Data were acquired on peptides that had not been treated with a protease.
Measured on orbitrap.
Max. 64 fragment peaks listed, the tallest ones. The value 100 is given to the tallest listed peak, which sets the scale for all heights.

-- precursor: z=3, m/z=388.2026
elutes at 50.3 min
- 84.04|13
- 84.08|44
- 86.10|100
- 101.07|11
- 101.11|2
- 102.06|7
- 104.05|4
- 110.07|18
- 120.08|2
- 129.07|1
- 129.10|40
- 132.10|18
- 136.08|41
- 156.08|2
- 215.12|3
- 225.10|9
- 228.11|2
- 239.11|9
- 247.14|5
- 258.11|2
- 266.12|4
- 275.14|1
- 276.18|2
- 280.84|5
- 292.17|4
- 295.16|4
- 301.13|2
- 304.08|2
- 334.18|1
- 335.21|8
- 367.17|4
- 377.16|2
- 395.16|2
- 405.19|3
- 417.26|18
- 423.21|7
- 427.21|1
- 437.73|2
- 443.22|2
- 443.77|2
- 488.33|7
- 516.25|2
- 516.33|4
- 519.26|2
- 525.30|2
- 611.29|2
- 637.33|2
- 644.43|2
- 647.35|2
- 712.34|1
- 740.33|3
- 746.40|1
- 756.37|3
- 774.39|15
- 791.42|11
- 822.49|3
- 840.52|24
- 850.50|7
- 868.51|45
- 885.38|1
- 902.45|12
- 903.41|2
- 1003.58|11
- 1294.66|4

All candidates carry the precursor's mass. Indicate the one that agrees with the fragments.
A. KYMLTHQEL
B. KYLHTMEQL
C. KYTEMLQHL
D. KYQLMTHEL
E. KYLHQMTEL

Option A: KYMLTHQEL.

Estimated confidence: very strong, 99%
Fragment matches: 84.04 = immonium E-H2O | 84.08 = immonium K-NH3 | 86.10 = immonium L/I | 101.07 = immonium Q | 101.11 = a1 | 102.06 = immonium E | 104.05 = immonium M | 110.07 = immonium H | 132.10 = y1 | 136.08 = immonium Y | 239.11 = internal TH | 258.11 = internal QE | 266.12 = internal HQ | 275.14 = b2-NH3 | 292.17 = b2 | 367.17 = internal THQ | 377.16 = internal HQE-H2O | 395.16 = internal HQE | 405.19 = b3-H2O | 423.21 = b3 | 427.21 = y7-H2O++ | 443.22 = b7-NH3++ | 516.25 = b8++ | 519.26 = b4-NH3 | 637.33 = b5 | 746.40 = a6 | 756.37 = b6-H2O | 774.39 = b6 | 902.45 = b7
Probable second peptide in the scan: RFLVKSHYI [z=3] - 295.16 = y2 | 417.26 = b3 | 516.33 = b4 | 647.35 = y5 | 868.51 = b7